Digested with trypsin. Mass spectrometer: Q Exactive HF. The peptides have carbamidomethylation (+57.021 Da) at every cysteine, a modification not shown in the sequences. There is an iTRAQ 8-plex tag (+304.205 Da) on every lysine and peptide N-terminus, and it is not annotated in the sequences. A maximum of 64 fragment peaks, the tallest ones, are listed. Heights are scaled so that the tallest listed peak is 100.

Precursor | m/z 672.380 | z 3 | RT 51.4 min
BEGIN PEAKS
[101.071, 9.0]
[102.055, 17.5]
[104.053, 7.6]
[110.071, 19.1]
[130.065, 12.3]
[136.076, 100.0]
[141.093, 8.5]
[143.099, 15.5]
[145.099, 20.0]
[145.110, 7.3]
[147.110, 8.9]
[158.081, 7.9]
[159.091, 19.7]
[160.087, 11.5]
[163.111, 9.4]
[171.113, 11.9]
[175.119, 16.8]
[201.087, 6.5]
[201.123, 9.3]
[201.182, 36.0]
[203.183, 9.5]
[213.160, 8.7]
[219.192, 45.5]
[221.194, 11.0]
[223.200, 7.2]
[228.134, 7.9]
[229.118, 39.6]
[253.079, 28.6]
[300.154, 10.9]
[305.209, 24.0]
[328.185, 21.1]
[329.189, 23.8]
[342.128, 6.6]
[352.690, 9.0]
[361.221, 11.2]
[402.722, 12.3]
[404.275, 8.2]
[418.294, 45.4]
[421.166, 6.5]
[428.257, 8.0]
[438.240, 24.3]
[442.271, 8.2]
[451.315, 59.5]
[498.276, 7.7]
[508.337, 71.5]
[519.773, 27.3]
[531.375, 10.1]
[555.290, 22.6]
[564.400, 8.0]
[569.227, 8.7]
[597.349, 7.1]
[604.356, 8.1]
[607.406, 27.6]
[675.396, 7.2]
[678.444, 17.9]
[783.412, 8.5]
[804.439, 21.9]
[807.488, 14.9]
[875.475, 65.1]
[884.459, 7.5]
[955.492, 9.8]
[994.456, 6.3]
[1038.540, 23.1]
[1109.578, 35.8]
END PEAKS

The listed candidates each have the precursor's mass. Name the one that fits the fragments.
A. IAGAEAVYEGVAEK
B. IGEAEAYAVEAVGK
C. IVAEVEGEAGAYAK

Option B: IGEAEAYAVEAVGK. In terms of matched b and y ions, the counts are 3 for A, 12 for B and 2 for C.

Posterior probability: 0.99
Peak labels: y1 +K = 451.315, y2 +G = 508.337, y3 +V = 607.406, y4 +A = 678.444, y5 +E = 807.488, b1 +I = 418.294, b3 +GE = 604.356, b4 +A = 675.396, b5 +E = 804.439, b6 +A = 875.475, b7 +Y = 1038.540, b8 +A = 1109.578, y9-H2O²⁺ = 597.349, internal-AV = 171.113, internal-EA = 201.087, internal-VE-CO = 201.123, internal-AVG = 228.134, internal-VE = 229.118, internal-AVE = 300.154, immonium E = 102.055, immonium Y = 136.076